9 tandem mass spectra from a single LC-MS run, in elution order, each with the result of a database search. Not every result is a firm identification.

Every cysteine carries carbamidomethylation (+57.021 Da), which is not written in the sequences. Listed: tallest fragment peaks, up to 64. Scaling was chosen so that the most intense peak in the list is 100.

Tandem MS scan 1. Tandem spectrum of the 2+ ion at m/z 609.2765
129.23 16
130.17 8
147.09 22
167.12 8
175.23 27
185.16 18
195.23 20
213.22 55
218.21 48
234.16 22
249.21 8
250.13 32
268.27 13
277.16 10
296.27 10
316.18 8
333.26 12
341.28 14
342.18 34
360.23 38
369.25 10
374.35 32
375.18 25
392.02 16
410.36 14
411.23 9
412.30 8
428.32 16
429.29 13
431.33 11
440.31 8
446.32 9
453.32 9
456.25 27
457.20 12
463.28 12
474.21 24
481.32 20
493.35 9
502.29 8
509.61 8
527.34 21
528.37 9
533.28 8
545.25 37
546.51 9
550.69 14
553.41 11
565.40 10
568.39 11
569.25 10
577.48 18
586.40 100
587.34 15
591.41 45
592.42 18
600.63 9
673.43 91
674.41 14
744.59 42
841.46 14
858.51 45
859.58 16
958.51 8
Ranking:
1. [+26.0157]-EGM[+15.9949]NASPDGVAK | 0.85
2. none of these | 0.15
Annotated peaks: 147.09 y1 | 218.21 y2 | 374.35 y4 | 586.40 y6 | 673.43 y7 | 744.59 y8 | 858.51 y9 | 213.22 b2 | 360.23 b3 | 474.21 b4 | 545.25 b5 | 129.23 y1-H2O | 568.39 y6-H2O | 841.46 y9-NH3 | 195.23 b2-H2O | 342.18 b3-H2O | 456.25 b4-H2O | 527.34 b5-H2O | 185.16 a2 | 446.32 a4 | 600.63 p-H2O++ | 528.37 b5-H2O isotope | 587.34 y6 isotope | 674.41 y7 isotope | 859.58 y9 isotope

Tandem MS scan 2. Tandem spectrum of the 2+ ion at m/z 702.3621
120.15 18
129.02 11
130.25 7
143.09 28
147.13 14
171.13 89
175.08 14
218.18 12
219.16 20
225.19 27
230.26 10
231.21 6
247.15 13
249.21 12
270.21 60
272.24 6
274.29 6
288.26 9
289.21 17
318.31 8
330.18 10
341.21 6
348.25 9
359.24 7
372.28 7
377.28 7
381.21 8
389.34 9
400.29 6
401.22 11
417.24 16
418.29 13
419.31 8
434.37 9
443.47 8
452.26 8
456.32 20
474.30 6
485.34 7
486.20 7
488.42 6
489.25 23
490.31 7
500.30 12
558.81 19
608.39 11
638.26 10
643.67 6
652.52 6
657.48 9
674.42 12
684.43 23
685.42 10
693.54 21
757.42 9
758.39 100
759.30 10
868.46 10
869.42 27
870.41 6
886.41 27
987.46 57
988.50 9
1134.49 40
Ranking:
1. VAVFTQGPN[+0.9840]AEAAK | 0.90
Annotated peaks: 147.13 y1 | 218.18 y2 | 289.21 y3 | 489.25 y5 | 758.39 y8 | 886.41 y9 | 987.46 y10 | 1134.49 y11 | 171.13 b2 | 270.21 b3 | 417.24 b4 | 129.02 y1-H2O | 272.24 y3-NH3 | 401.22 y4-NH3 | 868.46 y9-H2O | 869.42 y9-NH3 | 485.34 y10-H2O++ | 500.30 b5-H2O | 143.09 a2 | 389.34 a4 | 693.54 p-H2O++ | 120.15 F immonium | 759.30 y8 isotope | 870.41 y9-NH3 isotope | 988.50 y10 isotope

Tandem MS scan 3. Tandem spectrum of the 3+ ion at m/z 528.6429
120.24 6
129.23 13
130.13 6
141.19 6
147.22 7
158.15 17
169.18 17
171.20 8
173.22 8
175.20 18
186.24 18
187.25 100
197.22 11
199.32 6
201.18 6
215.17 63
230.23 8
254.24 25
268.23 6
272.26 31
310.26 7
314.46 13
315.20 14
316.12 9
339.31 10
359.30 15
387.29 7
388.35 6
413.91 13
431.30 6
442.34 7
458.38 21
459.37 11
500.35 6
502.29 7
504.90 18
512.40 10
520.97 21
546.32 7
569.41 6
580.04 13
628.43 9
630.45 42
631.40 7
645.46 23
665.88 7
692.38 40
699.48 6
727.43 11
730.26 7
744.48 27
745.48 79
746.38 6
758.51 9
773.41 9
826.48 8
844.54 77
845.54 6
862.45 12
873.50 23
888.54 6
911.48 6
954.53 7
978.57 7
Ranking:
1. QDTVRVGVPSVLVGR selected as M+2 | 0.60
2. none of these | 0.40
Annotated peaks: 175.20 y1 | 272.26 y5++ | 630.45 y6 | 826.48 y8 | 413.91 y8++ | 442.34 y9++ | 173.22 b3++ | 699.48 b6 | 158.15 y1-NH3 | 215.17 y2-NH3 | 727.43 y7 or y14++ | 631.40 y6 isotope

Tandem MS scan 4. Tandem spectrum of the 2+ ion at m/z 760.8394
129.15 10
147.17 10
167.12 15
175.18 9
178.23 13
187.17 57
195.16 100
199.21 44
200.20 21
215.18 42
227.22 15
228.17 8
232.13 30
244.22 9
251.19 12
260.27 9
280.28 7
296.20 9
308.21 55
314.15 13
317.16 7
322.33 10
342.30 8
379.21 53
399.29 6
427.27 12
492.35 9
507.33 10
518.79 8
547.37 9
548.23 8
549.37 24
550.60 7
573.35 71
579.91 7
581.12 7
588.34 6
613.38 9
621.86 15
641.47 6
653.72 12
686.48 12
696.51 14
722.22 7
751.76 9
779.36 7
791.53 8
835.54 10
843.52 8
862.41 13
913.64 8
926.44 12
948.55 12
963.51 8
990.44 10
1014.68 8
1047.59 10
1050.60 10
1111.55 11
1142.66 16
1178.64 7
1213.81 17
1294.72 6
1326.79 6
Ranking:
1. TLMGQM[+31.9898]MM[+15.9949]GIFGR | 0.50
2. TLMGQMM[+31.9898]M[+15.9949]GIFGR | 0.35
3. TLMGQM[+31.9898]M[+15.9949]MGIFGR | 0.05
Too few site-determining ions to place the modification firmly.
Annotated peaks for the leading candidate: 175.18 y1 | 232.13 y2 | 379.21 y3 | 492.35 y4 | 549.37 y5 | 696.51 y6 | 990.44 y8 | 588.34 y10++ | 653.72 y11++ | 215.18 b2 | 1142.66 b10 | 187.17 a2 | 751.76 p-H2O++

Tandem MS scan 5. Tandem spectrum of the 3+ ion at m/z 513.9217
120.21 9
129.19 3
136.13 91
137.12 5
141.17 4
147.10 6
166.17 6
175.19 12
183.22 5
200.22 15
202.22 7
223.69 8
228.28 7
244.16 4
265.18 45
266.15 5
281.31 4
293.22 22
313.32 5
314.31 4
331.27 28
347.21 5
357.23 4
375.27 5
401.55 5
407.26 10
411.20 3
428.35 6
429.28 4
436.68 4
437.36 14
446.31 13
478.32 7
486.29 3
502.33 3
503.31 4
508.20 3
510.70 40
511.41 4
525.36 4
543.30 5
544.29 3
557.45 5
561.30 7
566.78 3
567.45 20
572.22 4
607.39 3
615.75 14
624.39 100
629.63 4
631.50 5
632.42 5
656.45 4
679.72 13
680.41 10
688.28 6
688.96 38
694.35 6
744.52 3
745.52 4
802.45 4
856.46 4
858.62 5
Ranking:
1. YENLFAQLN[+0.9840]DRR | 0.99
Annotated peaks: 175.19 y1 | 331.27 y2 | 446.31 y3 | 223.69 y3++ | 561.30 y4 | 802.45 y6 | 437.36 y7++ | 510.70 y8++ | 567.45 y9++ | 624.39 y10++ | 688.96 y11++ | 293.22 b2 | 407.26 b3 | 313.32 y2-H2O | 543.30 y4-H2O | 656.45 y5-H2O | 503.31 b4-NH3 | 265.18 a2 | 120.21 F immonium | 136.13 Y immonium

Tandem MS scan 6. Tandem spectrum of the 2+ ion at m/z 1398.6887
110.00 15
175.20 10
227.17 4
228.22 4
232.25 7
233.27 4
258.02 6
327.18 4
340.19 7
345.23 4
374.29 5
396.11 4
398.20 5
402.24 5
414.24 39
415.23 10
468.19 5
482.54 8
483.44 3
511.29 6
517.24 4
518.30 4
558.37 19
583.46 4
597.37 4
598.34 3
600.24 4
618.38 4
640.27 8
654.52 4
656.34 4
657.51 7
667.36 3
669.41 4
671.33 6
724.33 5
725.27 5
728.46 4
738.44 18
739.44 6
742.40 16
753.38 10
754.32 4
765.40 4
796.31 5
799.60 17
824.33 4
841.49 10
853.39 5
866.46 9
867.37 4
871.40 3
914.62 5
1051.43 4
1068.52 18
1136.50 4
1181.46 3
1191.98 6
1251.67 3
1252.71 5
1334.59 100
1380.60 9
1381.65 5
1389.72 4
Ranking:
1. IYHPELLTSGTQISLCEDAANHIGR selected as M+1 | 0.90
2. IYHPELLTSGTQ[+0.9840]ISLCEDAANHIGR | 0.05
Deamidation and a 13C precursor both add about 1 Da.
Annotated peaks for the leading candidate: 175.20 y1 | 232.25 y2 | 345.23 y3 | 667.36 y6 | 738.44 y7 | 853.39 y8 | 728.46 y13++ | 871.40 y16++ | 414.24 b3 | 511.29 b4 | 640.27 b5 | 753.38 b6 | 866.46 b7 | 327.18 y3-H2O | 110.00 H immonium | 415.23 b3 isotope | 739.44 y7 isotope | 754.32 b6 isotope | 867.37 b7 isotope

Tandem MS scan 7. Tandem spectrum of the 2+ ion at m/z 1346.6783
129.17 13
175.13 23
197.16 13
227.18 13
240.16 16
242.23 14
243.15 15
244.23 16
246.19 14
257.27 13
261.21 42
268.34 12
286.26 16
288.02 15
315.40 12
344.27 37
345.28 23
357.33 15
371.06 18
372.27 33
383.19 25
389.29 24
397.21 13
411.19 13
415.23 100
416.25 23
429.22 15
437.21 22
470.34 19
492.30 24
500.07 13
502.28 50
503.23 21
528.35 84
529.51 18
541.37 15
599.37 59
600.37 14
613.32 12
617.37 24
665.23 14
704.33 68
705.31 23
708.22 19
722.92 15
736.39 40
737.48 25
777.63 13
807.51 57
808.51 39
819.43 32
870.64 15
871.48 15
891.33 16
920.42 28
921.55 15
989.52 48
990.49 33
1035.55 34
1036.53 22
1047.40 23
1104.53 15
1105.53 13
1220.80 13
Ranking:
1. [+26.0157]-LGFAIAHALDNTAPAVDGIDSDLQNK | 0.90
Annotated peaks: 261.21 y2 | 389.29 y3 | 502.28 y4 | 617.37 y5 | 704.33 y6 | 819.43 y7 | 989.52 y9 | 1104.53 y10 | 197.16 b2 | 344.27 b3 | 415.23 b4 | 528.35 b5 | 599.37 b6 | 736.39 b7 | 807.51 b8 | 920.42 b9 | 1035.55 b10 | 129.17 y1-H2O | 243.15 y2-H2O | 397.21 b4-H2O | 416.25 b4 isotope | 503.23 y4 isotope | 529.51 b5 isotope | 705.31 y6 isotope | 921.55 b9 isotope | 990.49 y9 isotope | 1036.53 b10 isotope | 1105.53 y10 isotope

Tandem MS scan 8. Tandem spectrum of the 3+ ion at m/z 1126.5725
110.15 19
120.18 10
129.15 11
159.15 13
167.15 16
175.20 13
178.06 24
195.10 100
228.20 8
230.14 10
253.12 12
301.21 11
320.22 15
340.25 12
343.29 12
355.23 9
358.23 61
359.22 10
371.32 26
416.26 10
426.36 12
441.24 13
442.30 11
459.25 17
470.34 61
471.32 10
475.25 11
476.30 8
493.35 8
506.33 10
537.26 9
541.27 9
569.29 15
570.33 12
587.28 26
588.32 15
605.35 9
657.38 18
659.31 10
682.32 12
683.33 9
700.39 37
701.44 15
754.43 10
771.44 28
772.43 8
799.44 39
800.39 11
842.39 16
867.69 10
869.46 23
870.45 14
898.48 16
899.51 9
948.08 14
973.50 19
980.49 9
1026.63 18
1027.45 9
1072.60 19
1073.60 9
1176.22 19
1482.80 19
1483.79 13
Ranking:
1. GHYTQLVVQPLGWYHDPLTVVMAGEDVPVR selected as M+1 | 0.75
2. GHYTQLVVQ[+0.9840]PLGWYHDPLTVVMAGEDVPVR | 0.10
3. none of these | 0.15
Annotated peaks for the leading candidate: 175.20 y1 | 371.32 y3 | 470.34 y4 | 771.44 y7 | 842.39 y8 | 973.50 y9 | 1072.60 y10 | 1482.80 y14 | 1176.22 y21++ | 195.10 b2 | 358.23 b3 | 459.25 b4 | 230.14 b4++ | 587.28 b5 | 700.39 b6 | 898.48 b8 | 1026.63 b9 | 948.08 b16++ | 754.43 y7-NH3 | 340.25 b3-H2O | 441.24 b4-H2O | 569.29 b5-H2O | 682.32 b6-H2O | 167.15 a2 | 799.44 b7 or y15++ | 110.15 H immonium | 159.15 W immonium | 359.22 b3 isotope | 471.32 y4 isotope | 701.44 b6 isotope | 772.43 y7 isotope | 899.51 b8 isotope | 1027.45 b9 isotope | 1073.60 y10 isotope | 1483.79 y14 isotope

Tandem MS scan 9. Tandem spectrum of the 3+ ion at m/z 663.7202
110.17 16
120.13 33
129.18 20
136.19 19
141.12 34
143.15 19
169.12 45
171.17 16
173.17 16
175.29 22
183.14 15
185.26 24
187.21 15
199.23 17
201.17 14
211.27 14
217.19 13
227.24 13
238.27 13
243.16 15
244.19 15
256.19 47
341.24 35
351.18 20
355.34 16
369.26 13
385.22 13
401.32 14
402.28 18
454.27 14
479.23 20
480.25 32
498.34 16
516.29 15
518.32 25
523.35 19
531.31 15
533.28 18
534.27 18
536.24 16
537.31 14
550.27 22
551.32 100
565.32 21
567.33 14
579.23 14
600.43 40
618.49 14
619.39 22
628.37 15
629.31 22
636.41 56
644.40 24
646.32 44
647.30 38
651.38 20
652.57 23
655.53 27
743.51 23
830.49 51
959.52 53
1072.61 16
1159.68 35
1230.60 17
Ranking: no confident match

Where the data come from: organism=Salmonella phage SPN3US. Conditions of this sample: material: cells; medium: M9CA medium with glucose. Digestion was done with trypsin. Spectrometer: Orbitrap Fusion Lumos. Fragment masses are of low resolution, good to about 0.5 m/z.